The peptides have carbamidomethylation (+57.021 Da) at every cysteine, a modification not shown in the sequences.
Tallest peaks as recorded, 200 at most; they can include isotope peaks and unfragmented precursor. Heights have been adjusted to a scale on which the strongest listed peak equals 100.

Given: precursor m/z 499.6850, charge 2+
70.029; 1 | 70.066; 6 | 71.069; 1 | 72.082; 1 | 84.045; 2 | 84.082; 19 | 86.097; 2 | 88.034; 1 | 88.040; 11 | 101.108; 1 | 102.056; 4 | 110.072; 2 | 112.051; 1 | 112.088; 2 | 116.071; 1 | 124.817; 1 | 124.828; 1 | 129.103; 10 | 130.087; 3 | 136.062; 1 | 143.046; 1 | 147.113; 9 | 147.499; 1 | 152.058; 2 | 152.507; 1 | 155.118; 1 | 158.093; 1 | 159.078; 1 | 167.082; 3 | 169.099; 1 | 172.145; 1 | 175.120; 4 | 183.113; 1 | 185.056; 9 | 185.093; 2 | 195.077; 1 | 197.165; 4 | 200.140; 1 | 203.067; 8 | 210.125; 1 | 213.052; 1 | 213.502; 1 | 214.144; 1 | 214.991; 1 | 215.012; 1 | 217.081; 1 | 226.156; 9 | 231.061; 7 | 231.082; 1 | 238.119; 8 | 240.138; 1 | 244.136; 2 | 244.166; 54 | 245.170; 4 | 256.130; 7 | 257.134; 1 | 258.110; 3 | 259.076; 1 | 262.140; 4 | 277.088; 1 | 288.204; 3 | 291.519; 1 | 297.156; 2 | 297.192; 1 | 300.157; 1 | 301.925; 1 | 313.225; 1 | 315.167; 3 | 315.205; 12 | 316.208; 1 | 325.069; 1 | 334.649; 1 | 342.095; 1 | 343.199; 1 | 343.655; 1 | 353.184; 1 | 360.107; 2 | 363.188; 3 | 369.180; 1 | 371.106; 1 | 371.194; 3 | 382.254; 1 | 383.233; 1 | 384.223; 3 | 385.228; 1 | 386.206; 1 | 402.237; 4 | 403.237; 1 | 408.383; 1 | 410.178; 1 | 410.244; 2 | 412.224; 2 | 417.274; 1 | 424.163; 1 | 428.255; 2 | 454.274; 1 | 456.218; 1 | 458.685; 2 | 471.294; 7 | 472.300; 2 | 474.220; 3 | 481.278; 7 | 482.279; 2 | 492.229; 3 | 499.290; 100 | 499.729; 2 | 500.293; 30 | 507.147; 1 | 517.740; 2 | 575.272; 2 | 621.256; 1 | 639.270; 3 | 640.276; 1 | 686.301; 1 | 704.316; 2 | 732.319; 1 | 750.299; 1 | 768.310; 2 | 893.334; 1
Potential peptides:
- DDEM(+15.99)ETDK, probability 99%
Chemical formula: C37H59N9O21S
Calculated mass: 997.3546 Da
Mass error: +0.8 ppm
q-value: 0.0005
Precursor neutral mass: 997.355 Da
Stretches of unproven order: none
Fragment matches:
| m/z | ion |
|---|---|
| 84.045 | imm E-H2O |
| 84.082 | imm K-NH3 |
| 88.040 | a1 |
| 101.108 | imm K |
| 102.056 | imm E |
| 129.103 | y1-H2O |
| 130.087 | y1-NH3 |
| 147.113 | y1 |
| 203.067 | a2 |
| 213.052 | b2-H2O |
| 231.061 | b2 |
| 262.140 | y2 |
| 342.095 | b3-H2O |
| 360.107 | b3 |
| 363.188 | y3 |
| 474.220 | y4-H2O |
| 492.229 | y4 |
| 507.147 | b4 |
| 575.272 | y5-CH4SO |
| 621.256 | y5-H2O |
| 639.270 | y5 |
| 640.276 | y5 iso1 |
| 704.316 | y6-CH4SO |
| 750.299 | y6-H2O |
| 768.310 | y6 |

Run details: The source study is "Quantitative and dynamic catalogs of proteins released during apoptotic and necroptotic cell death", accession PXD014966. Source organism: Homo sapiens. The study maps proteins released by human myeloid cells undergoing TNF-induced apoptosis or necroptosis using label-free proteomics in time-course experiments. These runs are total proteomes of cells treated with vehicle, a caspase inhibitor, or TNF plus a SMAC mimetic for 1 to 7 hours. The sample: time: 3 h; method: label-free. Protease: trypsin. Tandem mass spectra were obtained by HCD.